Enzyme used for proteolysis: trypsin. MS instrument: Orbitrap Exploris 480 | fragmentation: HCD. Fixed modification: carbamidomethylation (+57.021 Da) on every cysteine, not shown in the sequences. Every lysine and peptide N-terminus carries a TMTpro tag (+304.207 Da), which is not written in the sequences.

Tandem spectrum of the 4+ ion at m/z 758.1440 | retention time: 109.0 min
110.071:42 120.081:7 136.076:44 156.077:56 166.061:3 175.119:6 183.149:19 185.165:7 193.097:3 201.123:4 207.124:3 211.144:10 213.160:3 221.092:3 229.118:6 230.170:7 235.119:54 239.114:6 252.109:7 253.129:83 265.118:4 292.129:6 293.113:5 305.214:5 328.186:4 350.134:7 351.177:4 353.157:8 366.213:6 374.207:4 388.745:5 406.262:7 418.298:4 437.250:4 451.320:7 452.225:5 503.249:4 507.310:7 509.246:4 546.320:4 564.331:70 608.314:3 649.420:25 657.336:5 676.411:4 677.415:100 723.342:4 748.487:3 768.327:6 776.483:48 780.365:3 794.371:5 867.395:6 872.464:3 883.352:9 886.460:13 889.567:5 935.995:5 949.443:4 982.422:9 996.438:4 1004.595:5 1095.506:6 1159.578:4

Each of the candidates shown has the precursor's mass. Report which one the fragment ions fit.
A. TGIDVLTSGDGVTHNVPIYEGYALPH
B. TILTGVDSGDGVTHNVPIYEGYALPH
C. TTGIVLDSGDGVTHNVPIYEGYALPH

It's C: TTGIVLDSGDGVTHNVPIYEGYALPH.

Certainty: secure
What each peak is:
H immonium	110.071
Y immonium	136.076
y1	156.077
internal-PI-CO	183.149
internal-IV-CO	185.165
internal-GY-CO	193.097
internal-VT	201.123
internal-PI	211.144
internal-IV	213.160
internal-GY	221.092
internal-LD	229.118
y2-H2O	235.119
internal-TH	239.114
internal-HN	252.109
y2	253.129
internal-YE-CO	265.118
internal-GYA	292.129
internal-YE	293.113
tag ion	305.214
internal-VLD	328.186
internal-YEG	350.134
internal-HNV	351.177
internal-THN	353.157
y3	366.213
internal-PIY	374.207
b1	406.262
y4	437.250
internal-VTHN	452.225
internal-PIYE	503.249
b2	507.310
b3-H2O	546.320
b3	564.331
a4	649.420
y6	657.336
b4	677.415
a5	748.487
b5	776.483
b15++	886.460
b6	889.567
b16++	935.995
y8	949.443
b7	1004.595
y10	1159.578